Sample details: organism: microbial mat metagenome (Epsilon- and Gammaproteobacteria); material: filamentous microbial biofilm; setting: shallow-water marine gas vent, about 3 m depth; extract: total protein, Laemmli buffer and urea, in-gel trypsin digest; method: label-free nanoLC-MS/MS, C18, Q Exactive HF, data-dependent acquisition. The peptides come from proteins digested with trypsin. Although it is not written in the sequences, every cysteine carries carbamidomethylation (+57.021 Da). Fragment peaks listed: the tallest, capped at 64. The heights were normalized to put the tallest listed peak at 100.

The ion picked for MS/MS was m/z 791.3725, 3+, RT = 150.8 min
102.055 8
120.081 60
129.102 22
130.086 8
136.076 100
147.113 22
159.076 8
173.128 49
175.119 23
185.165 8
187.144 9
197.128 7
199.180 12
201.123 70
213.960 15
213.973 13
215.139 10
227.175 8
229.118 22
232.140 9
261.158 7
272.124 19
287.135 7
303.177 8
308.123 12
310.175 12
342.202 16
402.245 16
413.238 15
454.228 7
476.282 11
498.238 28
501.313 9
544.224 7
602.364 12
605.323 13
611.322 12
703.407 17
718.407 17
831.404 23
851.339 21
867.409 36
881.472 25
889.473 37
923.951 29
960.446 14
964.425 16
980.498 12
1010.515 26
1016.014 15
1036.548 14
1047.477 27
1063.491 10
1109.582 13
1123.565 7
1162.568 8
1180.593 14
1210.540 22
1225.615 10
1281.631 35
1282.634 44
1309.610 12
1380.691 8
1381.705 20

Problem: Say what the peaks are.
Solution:
- y1, 147.11
- y2, 310.18
- y4, 498.24
- y5, 611.32
- y7, 831.40
- y8, 960.45
- y9, 1047.48
- y10, 1210.54
- y11, 1309.61
- b3, 308.12
- b8, 851.34
- b9, 964.43
- b10, 1063.49
- b11, 1162.57
- y1-H2O, 129.10
- y1-NH3, 130.09
- Imm-E, 102.06
- Imm-Y, 136.08

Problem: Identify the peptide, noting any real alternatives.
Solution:
- SGYLDEADIVVYSEGYLGMYK, probability 99%

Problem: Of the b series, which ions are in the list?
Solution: b3, b8, b9, b10 and b11.

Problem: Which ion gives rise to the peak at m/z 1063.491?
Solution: For m/z 1063.491, the assignment is b10: the first 10 residues (SGYLDEADIV), charge 1+.